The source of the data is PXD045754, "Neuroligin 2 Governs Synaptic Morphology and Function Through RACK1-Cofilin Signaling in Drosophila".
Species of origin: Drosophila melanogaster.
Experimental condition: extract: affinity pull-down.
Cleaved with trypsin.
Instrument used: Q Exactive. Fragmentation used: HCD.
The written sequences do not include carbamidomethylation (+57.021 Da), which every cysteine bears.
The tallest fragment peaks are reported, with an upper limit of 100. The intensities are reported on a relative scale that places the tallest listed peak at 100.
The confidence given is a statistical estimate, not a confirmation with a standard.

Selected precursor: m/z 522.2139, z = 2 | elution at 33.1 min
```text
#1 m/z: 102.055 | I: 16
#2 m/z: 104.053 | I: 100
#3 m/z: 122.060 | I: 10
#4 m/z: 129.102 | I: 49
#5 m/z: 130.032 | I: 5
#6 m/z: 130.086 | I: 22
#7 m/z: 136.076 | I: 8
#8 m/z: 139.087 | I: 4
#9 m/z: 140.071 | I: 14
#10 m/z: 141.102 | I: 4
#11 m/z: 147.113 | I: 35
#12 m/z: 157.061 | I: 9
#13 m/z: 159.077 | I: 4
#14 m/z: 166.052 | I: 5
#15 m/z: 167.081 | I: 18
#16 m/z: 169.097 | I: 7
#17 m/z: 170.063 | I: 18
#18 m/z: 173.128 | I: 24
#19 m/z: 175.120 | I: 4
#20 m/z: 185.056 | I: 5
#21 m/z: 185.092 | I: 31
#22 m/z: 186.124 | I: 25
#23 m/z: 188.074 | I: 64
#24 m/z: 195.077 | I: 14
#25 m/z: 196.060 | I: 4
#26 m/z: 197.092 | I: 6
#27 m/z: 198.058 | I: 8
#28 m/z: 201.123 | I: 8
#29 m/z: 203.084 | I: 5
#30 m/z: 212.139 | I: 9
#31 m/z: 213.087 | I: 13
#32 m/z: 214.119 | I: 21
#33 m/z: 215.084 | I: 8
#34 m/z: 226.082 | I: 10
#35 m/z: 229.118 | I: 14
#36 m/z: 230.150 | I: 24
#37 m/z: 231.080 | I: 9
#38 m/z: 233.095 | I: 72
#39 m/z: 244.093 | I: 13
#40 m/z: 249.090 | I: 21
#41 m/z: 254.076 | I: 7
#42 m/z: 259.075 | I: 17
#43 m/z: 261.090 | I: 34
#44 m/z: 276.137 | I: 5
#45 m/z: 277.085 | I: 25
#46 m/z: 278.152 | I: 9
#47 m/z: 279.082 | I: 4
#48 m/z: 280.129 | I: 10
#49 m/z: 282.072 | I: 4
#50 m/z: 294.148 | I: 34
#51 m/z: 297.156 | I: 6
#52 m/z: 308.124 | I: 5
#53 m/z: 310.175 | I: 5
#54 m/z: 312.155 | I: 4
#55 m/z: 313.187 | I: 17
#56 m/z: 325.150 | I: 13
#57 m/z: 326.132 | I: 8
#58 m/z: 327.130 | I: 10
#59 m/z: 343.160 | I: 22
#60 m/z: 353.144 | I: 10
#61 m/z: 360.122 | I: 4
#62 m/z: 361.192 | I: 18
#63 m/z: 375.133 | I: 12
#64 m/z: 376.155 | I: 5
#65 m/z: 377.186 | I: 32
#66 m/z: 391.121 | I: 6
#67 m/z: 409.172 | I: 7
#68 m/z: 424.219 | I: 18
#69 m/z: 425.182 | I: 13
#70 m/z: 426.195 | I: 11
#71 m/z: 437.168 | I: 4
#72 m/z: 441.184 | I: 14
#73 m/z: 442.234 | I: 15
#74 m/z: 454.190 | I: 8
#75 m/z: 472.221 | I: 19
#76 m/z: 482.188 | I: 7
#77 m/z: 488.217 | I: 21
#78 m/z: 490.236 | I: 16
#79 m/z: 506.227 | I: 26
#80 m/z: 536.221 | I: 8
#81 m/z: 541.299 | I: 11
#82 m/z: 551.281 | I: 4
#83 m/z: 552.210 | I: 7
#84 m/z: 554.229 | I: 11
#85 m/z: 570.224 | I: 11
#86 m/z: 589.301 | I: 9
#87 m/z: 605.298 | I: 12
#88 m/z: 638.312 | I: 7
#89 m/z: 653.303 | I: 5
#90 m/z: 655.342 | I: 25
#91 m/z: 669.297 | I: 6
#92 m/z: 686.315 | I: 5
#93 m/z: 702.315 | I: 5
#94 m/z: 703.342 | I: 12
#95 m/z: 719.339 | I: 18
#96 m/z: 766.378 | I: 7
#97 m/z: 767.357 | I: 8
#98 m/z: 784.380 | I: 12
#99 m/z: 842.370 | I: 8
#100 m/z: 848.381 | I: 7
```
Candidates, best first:
1. M(ox)ENVEMM(ox)K (0.50)
2. MENVEM(ox)M(ox)K (0.45)
Protein: Fat body protein 2 (Fbp2, P54398); Protein positions: 40-47; Protein's organism: Drosophila melanogaster; Observed mass: 1042.413 Da
Fragment annotation for the first candidate: 102.055 imm. E | 104.053 imm. M | 129.102 y1-H2O | 130.086 y1-NH3 | 147.113 y1 | 213.087 b2-CH4SO | 230.150 y2-CH4SO | 249.090 a2 | 259.075 b2-H2O | 276.137 y2-H2O | 277.085 b2 | 294.148 y2 | 325.150 ENV-H2O internal | 327.130 b3-CH4SO | 343.160 ENV internal | 361.192 y3-CH4SO | 391.121 b3 | 425.182 y3 | 426.195 b4-CH4SO | 536.221 y4-H2O | 554.229 y4 | 589.301 y5-CH4SO | 653.303 y5 | 703.342 y6-CH4SO | 767.357 y6